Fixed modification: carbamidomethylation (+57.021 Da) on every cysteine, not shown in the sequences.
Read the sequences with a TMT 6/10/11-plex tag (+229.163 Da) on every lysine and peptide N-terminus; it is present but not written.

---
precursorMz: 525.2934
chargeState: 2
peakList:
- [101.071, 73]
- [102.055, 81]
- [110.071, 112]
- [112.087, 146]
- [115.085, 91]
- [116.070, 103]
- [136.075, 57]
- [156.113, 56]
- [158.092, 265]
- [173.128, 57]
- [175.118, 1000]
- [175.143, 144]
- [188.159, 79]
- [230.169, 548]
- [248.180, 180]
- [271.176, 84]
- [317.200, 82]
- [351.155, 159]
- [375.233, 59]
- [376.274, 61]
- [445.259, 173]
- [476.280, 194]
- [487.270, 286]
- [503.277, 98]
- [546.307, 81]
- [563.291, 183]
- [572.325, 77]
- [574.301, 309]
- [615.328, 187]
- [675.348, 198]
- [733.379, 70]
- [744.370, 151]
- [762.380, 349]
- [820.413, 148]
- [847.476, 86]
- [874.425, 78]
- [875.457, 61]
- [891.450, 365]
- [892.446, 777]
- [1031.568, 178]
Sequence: SQETSLR - 99%
Modifications: only the fixed ones
Formula: C40[13C]4H77N12[15N]O16
Share of listed intensity explained: 52%
Backbone bonds with an ion: 6 of 6
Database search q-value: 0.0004
Protein match: Dynein axonemal heavy chain 2 (NEMVEDRAFT_v1g173194, A7SQG6)
Residues: 1018-1024
Taxon: Nematostella vectensis
Precursor neutral mass: 1048.572 Da
Residues the ladder does not order: none
Labelled peaks:
ion	m/z
y1	175.118
y3	375.233
y4	476.280
y6	733.379
b1	317.200
b2	445.259
b3	574.301
b4	675.348
b5	762.380
b6	875.457
y1-NH3	158.092
y2-NH3	271.176
b5-H2O	744.370
a3	546.307
Imm-Q	101.071
Imm-E	102.055
Imm-R-NH3	112.087
tag ion	230.169

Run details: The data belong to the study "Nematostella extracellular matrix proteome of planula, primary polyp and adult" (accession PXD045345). The material is from Nematostella vectensis. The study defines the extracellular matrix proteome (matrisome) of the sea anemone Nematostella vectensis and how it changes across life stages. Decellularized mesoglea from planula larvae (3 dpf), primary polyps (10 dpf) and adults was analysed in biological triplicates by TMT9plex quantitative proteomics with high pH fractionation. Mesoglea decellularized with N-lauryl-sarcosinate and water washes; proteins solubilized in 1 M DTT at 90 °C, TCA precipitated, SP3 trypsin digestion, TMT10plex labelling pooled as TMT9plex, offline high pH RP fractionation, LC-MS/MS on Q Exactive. Recorded for this sample: material: decellularized mesoglea (extracellular matrix). The peptides result from digestion with trypsin. Run on Q Exactive.